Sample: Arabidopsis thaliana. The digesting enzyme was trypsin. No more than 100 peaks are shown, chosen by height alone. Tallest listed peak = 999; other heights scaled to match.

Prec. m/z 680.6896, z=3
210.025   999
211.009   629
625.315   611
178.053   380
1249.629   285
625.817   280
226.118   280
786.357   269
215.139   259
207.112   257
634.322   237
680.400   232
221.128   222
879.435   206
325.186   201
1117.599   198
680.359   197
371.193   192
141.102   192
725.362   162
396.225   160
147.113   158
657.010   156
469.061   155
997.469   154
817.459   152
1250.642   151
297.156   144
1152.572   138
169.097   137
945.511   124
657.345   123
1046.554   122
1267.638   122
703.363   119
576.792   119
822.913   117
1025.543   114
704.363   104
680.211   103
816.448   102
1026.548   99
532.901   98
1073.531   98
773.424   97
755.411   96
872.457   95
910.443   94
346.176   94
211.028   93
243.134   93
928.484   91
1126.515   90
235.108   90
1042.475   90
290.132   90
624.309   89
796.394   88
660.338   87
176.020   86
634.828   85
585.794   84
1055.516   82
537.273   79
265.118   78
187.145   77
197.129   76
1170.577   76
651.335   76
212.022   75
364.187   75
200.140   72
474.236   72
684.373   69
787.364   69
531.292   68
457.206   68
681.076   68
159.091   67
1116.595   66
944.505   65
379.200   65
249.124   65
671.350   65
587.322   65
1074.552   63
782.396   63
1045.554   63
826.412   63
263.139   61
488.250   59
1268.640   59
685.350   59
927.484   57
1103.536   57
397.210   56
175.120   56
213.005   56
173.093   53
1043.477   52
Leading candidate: APQVYTIPPPKEQ[Ammonia-loss]M[Oxidation]AKDK
Chance of being right: 35%
Precursor neutral mass: 2039.047 Da
Peaks accounted for:
147.113  y1+
1073.531  y9+
537.273  y9++
1170.577  y10+
585.794  y10++
1267.638  y11+
634.322  y11++
822.913  y14++
872.457  y15++
657.010  y17+++
169.097  b2+
297.156  b3+
396.225  b4+
660.338  b6+
773.424  b7+
1055.516  y9-H2O+
1152.572  y10-H2O+
576.792  y10-H2O++
1249.629  y11-H2O+
625.315  y11-H2O++
927.484  y16-H2O++
379.200  b4-NH3+
755.411  b7-H2O+
1046.554  b10-H2O+
141.102  a2+
325.186  int. PQV
346.176  int. VYT-H2O
364.187  int. VYT
488.250  int. PQVY
625.817  y11-H2O++ isotope
634.828  y11++ isotope
657.345  y17+++ isotope
1250.642  y11-H2O+ isotope
1268.640  y11+ isotope